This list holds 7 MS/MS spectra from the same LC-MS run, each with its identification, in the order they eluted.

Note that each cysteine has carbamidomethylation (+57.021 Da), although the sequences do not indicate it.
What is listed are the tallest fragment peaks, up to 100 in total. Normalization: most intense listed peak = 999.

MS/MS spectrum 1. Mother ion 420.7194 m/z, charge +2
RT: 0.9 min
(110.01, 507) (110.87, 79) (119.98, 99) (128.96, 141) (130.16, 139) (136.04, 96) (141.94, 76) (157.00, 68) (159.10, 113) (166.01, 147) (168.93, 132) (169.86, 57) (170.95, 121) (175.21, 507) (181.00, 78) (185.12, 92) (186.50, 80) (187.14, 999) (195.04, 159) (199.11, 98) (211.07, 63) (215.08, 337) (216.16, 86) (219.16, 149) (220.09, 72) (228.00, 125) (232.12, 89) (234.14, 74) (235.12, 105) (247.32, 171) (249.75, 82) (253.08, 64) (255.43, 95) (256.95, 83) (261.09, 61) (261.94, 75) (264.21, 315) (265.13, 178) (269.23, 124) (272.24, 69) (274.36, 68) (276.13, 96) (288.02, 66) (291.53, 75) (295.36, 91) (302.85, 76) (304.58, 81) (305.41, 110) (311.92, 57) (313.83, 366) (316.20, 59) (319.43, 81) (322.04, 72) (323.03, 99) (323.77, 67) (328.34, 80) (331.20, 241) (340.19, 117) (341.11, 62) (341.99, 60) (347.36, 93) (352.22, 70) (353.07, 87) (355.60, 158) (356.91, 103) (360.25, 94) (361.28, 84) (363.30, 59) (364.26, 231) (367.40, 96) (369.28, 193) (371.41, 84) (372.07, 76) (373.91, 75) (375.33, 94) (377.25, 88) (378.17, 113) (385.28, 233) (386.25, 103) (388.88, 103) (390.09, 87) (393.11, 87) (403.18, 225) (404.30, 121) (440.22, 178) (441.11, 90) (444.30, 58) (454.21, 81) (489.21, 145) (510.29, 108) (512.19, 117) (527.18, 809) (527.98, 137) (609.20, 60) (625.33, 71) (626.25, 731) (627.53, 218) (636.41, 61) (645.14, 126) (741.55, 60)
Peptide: DVVSAHGR [99%]
PTMs: none
Chemical formula: C34H57N13O12
Theoretical neutral mass: 839.4250 Da
Explained intensity: 38%
Bonds covered: 6 of 7
Protein's organism: Homo sapiens
Matched peaks: [(175.21, "y1"), (232.12, "y2"), (369.28, "y3"), (440.22, "y4"), (527.18, "y5"), (264.21, "y5++"), (626.25, "y6"), (313.83, "y6++"), (215.08, "b2"), (157.00, "y1-H2O"), (352.22, "y3-NH3"), (454.21, "b5-H2O"), (187.14, "a2"), (110.01, "imm(H)"), (527.98, "y5 isotope")]

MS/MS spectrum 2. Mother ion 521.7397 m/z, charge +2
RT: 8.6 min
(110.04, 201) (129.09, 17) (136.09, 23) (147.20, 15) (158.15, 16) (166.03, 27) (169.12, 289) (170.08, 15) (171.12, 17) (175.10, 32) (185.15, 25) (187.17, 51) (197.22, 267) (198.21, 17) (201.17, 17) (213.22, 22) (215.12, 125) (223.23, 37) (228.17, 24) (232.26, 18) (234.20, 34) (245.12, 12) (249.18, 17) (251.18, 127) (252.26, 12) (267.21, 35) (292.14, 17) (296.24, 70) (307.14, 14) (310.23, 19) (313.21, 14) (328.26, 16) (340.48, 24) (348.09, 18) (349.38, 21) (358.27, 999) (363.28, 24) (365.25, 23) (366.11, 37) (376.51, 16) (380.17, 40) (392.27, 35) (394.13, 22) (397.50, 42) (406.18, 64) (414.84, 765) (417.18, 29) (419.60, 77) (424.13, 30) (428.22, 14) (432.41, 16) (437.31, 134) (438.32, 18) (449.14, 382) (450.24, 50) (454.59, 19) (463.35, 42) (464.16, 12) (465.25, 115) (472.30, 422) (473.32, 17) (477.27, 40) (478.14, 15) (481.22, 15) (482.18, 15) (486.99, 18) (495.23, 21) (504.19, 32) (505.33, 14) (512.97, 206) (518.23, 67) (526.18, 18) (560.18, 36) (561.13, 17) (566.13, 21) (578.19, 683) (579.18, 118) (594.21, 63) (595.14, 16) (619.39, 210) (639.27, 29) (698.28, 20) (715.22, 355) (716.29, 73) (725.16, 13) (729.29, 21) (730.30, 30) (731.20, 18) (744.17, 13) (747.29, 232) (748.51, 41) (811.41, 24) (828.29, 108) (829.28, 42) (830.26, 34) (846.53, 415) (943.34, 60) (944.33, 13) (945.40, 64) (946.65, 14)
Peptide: VDLHEGCGR [99%]
PTMs: only the fixed ones
Chemical formula: C41H67N15O15S
Theoretical neutral mass: 1041.4662 Da
Explained intensity: 60%
Bonds covered: 7 of 8
Protein's organism: Homo sapiens
Matched peaks: [(175.10, "y1"), (392.27, "y3"), (449.14, "y4"), (578.19, "y5"), (715.22, "y6"), (358.27, "y6++"), (828.29, "y7"), (414.84, "y7++"), (943.34, "y8"), (472.30, "y8++"), (465.25, "b4"), (594.21, "b5"), (560.18, "y5-H2O"), (698.28, "y6-NH3"), (437.31, "a4"), (215.12, "b2 or y2-NH3"), (512.97, "p-H2O++"), (110.04, "imm(H)"), (450.24, "y4 isotope"), (579.18, "y5 isotope"), (595.14, "b5 isotope"), (716.29, "y6 isotope"), (829.28, "y7 isotope"), (944.33, "y8 isotope")]

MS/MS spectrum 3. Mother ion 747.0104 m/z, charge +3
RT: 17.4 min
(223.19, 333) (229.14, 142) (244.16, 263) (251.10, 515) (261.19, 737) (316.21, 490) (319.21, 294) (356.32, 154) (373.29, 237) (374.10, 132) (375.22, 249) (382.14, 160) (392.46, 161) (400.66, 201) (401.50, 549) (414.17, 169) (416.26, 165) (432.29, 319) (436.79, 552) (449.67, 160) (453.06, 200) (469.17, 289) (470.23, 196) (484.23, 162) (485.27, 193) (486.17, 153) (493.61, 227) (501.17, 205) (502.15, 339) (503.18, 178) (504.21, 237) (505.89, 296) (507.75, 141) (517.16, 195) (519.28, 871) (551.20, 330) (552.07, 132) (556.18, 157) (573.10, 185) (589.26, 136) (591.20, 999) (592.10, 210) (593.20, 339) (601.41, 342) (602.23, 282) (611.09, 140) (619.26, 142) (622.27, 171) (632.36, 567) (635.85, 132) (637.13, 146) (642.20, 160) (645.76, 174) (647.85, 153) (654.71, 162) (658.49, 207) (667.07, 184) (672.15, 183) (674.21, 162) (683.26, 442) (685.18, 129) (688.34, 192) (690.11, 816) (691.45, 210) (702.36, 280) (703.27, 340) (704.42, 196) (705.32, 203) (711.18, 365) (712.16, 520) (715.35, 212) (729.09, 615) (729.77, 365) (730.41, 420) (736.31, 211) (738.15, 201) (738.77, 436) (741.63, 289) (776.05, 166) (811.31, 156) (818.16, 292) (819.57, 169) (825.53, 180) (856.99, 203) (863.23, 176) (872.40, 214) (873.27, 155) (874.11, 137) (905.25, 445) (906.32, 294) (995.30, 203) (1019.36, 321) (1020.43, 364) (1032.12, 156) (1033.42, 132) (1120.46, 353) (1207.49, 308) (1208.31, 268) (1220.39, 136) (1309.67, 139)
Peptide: HLPHSNDACSTNSQVSESLR [99%]
PTMs: only the fixed ones
Chemical formula: C89H143N31O35S
Theoretical neutral mass: 2238.0084 Da
Explained intensity: 24%
Bonds covered: 11 of 19
Protein's organism: Homo sapiens
Matched peaks: [(375.22, "y3"), (504.21, "y4"), (591.20, "y5"), (905.25, "y8"), (1019.36, "y9"), (1120.46, "y10"), (1207.49, "y11"), (995.30, "y18++"), (251.10, "b2"), (485.27, "b4"), (872.40, "b8"), (436.79, "b8++"), (1220.39, "b11"), (711.18, "b13++"), (702.36, "b13-H2O++"), (223.19, "a2"), (592.10, "y5 isotope"), (906.32, "y8 isotope"), (1208.31, "y11 isotope")]

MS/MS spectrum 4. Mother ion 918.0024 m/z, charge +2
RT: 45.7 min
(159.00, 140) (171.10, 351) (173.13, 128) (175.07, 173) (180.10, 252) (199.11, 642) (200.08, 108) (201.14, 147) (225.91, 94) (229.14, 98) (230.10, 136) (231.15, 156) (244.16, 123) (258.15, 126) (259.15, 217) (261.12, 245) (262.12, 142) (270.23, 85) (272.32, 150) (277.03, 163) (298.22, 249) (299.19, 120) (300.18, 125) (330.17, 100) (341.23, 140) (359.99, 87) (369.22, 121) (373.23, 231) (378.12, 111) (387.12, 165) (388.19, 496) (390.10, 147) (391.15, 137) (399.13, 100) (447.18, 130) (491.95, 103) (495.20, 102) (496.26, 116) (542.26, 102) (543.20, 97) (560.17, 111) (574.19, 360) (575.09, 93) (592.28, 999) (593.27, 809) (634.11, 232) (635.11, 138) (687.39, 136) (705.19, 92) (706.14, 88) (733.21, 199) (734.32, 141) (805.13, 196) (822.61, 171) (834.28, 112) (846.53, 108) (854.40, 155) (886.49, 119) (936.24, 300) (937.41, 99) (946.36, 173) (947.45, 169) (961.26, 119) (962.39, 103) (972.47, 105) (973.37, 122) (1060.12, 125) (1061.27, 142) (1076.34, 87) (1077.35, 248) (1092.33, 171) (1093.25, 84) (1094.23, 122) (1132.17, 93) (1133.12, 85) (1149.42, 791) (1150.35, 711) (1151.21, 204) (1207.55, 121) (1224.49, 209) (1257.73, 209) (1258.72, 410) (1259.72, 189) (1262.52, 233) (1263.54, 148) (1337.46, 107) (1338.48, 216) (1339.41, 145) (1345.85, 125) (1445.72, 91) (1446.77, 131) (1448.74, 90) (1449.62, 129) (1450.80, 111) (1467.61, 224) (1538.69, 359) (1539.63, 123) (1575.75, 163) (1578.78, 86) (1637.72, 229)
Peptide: IM[+15.9949]ETSPTLLQIPPGPPK [90%]
PTMs: oxidation on M2
Chemical formula: C83H139N19O25S
Theoretical neutral mass: 1833.9910 Da
Explained intensity: 16%
Bonds covered: 8 of 16
Protein's organism: Homo sapiens
Matched peaks: [(244.16, "y2"), (341.23, "y3"), (495.20, "y5"), (592.28, "y6"), (946.36, "y9"), (1257.73, "y12"), (1445.72, "y14"), (261.12, "b2"), (390.10, "b3"), (574.19, "y6-H2O"), (687.39, "y7-H2O"), (560.17, "b5-H2O"), (575.09, "y6-H2O isotope")]

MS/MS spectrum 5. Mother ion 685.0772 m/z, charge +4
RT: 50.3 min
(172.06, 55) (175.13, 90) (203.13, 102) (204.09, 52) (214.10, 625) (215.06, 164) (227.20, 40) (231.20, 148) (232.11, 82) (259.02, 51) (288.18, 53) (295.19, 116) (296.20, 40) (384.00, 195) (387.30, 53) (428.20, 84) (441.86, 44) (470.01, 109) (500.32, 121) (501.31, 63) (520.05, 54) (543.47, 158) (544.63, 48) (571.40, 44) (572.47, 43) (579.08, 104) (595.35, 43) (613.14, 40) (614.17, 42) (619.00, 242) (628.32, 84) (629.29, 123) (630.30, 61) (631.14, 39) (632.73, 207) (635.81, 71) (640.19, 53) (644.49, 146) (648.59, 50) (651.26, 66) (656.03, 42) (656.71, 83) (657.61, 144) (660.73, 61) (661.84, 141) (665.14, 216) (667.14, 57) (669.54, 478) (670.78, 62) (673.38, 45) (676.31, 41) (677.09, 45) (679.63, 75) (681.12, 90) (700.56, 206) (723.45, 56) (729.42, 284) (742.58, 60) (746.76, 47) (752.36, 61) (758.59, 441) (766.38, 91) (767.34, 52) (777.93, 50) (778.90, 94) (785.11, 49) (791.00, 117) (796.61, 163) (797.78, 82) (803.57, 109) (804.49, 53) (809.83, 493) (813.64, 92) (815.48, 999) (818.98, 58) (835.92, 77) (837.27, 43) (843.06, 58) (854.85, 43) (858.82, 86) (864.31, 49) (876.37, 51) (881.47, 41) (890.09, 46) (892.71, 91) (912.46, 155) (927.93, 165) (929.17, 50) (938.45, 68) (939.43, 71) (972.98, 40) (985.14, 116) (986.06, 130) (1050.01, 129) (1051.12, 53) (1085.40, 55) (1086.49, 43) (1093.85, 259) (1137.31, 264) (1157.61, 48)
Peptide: FM[+15.9949]GNSSEDALDRELAFGDHELVIR [99%]
PTMs: oxidation on M2
Chemical formula: C117H181N33O41S
Theoretical neutral mass: 2736.2813 Da
Explained intensity: 30%
Bonds covered: 16 of 23
Protein's organism: Homo sapiens
Matched peaks: [(175.13, "y1"), (288.18, "y2"), (387.30, "y3"), (500.32, "y4"), (629.29, "y5"), (766.38, "y6"), (384.00, "y6++"), (881.47, "y7"), (470.01, "y8++"), (543.47, "y9++"), (579.08, "y10++"), (777.93, "y13++"), (927.93, "y16++"), (619.00, "y16+++"), (985.14, "y17++"), (1050.01, "y18++"), (729.42, "y19+++"), (815.48, "y22+++"), (295.19, "b2"), (640.19, "b6"), (630.30, "y5 isotope"), (767.34, "y6 isotope")]

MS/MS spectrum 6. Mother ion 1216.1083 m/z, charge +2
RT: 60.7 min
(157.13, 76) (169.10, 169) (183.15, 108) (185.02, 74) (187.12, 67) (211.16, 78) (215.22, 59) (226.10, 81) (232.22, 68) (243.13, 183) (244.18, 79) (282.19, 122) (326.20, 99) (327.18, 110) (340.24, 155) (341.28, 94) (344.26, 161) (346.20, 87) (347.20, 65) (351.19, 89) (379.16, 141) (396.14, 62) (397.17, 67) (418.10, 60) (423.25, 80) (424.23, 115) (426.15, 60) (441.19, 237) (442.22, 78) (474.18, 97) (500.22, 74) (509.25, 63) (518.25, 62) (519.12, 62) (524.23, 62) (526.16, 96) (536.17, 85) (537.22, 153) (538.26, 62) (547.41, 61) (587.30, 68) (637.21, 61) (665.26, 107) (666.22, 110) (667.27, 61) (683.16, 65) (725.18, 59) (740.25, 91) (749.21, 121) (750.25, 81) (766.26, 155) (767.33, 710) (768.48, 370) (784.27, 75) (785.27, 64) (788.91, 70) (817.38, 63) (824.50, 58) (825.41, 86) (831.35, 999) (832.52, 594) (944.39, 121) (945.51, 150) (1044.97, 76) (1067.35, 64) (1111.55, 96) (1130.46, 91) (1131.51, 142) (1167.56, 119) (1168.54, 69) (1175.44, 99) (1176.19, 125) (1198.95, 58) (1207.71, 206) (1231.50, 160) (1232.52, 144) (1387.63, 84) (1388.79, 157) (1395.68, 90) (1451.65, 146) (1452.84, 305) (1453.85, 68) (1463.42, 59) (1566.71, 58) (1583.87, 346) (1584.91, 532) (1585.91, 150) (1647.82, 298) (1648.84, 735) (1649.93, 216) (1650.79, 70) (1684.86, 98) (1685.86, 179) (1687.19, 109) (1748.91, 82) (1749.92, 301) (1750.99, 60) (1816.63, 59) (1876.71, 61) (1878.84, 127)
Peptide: QNTPLETPVGYTWIPM[+15.9949]LQNGR [99%]
PTMs: oxidation on M16
Chemical formula: C108H167N29O33S
Theoretical neutral mass: 2430.2002 Da
Explained intensity: 44%
Bonds covered: 14 of 20
Protein's organism: Homo sapiens
Matched peaks: [(232.22, "y2"), (346.20, "y3"), (474.18, "y4"), (587.30, "y5"), (831.35, "y7"), (944.39, "y8"), (1130.46, "y9"), (1231.50, "y10"), (1451.65, "y12"), (1647.82, "y14"), (824.50, "y14++"), (1748.91, "y15"), (243.13, "b2"), (344.26, "b3"), (441.19, "b4"), (784.27, "b7"), (157.13, "y1-H2O"), (226.10, "b2-NH3"), (326.20, "b3-H2O"), (327.18, "b3-NH3"), (423.25, "b4-H2O"), (424.23, "b4-NH3"), (536.17, "b5-H2O"), (537.22, "b5-NH3"), (665.26, "b6-H2O"), (666.22, "b6-NH3"), (766.26, "b7-H2O"), (767.33, "b7-NH3"), (442.22, "b4 isotope"), (538.26, "b5-NH3 isotope"), (667.27, "b6-NH3 isotope"), (768.48, "b7-NH3 isotope"), (832.52, "y7 isotope"), (1232.52, "y10 isotope")]

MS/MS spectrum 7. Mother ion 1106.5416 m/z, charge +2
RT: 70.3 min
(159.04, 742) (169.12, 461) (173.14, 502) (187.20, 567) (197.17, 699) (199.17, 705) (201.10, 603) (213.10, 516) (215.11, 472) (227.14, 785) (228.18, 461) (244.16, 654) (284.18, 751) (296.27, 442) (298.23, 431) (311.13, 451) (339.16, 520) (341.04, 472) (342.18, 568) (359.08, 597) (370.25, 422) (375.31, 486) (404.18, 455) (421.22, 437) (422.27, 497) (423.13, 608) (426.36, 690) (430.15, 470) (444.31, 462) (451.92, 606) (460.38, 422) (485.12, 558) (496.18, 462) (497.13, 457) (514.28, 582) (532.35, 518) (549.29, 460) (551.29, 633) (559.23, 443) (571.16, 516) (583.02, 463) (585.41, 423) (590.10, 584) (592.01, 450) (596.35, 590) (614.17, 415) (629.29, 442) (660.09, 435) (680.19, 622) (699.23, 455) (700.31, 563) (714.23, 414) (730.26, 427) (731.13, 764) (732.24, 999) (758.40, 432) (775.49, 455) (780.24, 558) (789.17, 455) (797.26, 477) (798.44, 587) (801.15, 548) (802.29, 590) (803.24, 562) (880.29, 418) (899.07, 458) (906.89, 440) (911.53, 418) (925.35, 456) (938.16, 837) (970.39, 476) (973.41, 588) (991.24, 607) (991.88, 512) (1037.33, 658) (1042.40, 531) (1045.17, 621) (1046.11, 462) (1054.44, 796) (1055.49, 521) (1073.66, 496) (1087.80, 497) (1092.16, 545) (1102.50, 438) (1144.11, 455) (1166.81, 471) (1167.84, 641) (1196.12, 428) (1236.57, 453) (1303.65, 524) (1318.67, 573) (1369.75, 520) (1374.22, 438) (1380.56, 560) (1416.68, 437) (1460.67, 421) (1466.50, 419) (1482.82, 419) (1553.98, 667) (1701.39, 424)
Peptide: [+42.0106]-MDDQQALNSIMQDLAVLHK [90%]
PTMs: acetylation on the N-terminus
Chemical formula: C93H154N26O32S2
Theoretical neutral mass: 2211.0664 Da
Explained intensity: 11%
Bonds covered: 8 of 18
Protein's organism: Homo sapiens
Matched peaks: [(284.18, "y2"), (496.18, "y4"), (680.19, "y6"), (1054.44, "y9"), (404.18, "b3"), (660.09, "b5"), (731.13, "b6"), (1045.17, "b9"), (1046.11, "b9 isotope"), (1055.49, "y9 isotope")]

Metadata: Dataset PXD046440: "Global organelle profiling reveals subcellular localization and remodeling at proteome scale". The study's record names Homo sapiens and Human coronavirus OC43. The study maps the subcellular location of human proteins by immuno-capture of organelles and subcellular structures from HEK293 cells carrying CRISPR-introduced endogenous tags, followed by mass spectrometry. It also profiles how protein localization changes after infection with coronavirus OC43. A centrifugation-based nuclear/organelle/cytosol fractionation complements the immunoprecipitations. The sample: strain: HEK293; material: cells. Digestion protease: trypsin. Instrument: Orbitrap Fusion Lumos; fragmentation: HCD. MS2 resolution: low (0.5 m/z tolerance).